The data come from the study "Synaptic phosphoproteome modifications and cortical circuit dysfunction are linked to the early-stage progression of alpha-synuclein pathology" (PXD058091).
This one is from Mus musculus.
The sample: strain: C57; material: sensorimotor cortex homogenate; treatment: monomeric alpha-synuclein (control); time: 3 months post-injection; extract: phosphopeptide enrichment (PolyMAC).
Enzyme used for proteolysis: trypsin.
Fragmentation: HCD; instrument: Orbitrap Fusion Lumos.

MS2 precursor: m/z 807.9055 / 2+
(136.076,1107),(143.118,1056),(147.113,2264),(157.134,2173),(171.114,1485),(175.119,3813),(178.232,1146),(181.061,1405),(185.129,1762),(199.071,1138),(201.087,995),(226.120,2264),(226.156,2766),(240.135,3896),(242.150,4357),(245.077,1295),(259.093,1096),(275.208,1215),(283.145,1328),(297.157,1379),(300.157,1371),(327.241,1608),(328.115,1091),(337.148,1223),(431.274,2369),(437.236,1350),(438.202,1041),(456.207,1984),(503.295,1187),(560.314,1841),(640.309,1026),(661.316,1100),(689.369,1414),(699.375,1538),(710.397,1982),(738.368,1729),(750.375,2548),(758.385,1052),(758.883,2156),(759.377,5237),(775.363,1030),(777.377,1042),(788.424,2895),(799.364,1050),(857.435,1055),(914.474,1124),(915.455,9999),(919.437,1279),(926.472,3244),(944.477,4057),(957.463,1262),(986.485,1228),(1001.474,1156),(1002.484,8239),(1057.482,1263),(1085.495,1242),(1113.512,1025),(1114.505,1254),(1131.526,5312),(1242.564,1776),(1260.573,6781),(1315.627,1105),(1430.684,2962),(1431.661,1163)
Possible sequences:
1. ALGLEESPEEEGKAR (secure, 99%)
Elemental formula: C67H111N19O27
Precursor mass error: +4.2 ppm
Protein match: Microtubule-associated protein 1A (Map1a, Q9QYR6)
Protein positions: 1600-1614
Protein's organism: Mus musculus
Measured neutral mass: 1613.796 Da
Residues whose order the peaks leave open: A1-L2, P8-E9, G12-A14
Peak identities:
(136.076,1107) <n/a>,(143.118,1056) <int(LG-CO)>,(147.113,2264) <n/a>,(157.134,2173) <a2>,(171.114,1485) <int(LG)>,(175.119,3813) <y1>,(178.232,1146) <n/a>,(181.061,1405) <n/a>,(185.129,1762) <b2>,(199.071,1138) <n/a>,(201.087,995) <n/a>,(226.120,2264) <n/a>,(226.156,2766) <n/a>,(240.135,3896) <n/a>,(242.150,4357) <b3>,(245.077,1295) <n/a>,(259.093,1096) <int(EE)>,(275.208,1215) <n/a>,(283.145,1328) <n/a>,(297.157,1379) <n/a>,(300.157,1371) <int(GLE)>,(327.241,1608) <n/a>,(328.115,1091) <n/a>,(337.148,1223) <n/a>,(431.274,2369) <y4>,(437.236,1350) <n/a>,(438.202,1041) <n/a>,(456.207,1984) <n/a>,(503.295,1187) <n/a>,(560.314,1841) <y5>,(640.309,1026) <n/a>,(661.316,1100) <n/a>,(689.369,1414) <y6>,(699.375,1538) <n/a>,(710.397,1982) <n/a>,(738.368,1729) <n/a>,(750.375,2548) <n/a>,(758.385,1052) <n/a>,(758.883,2156) <n/a>,(759.377,5237) <n/a>,(775.363,1030) <n/a>,(777.377,1042) <n/a>,(788.424,2895) <n/a>,(799.364,1050) <n/a>,(857.435,1055) <n/a>,(914.474,1124) <n/a>,(915.455,9999) <y8>,(919.437,1279) <n/a>,(926.472,3244) <n/a>,(944.477,4057) <n/a>,(957.463,1262) <n/a>,(986.485,1228) <n/a>,(1001.474,1156) <n/a>,(1002.484,8239) <y9>,(1057.482,1263) <n/a>,(1085.495,1242) <n/a>,(1113.512,1025) <y10-H2O>,(1114.505,1254) <y10-NH3>,(1131.526,5312) <y10>,(1242.564,1776) <y11-H2O>,(1260.573,6781) <y11>,(1315.627,1105) <n/a>,(1430.684,2962) <y13>,(1431.661,1163) <n/a>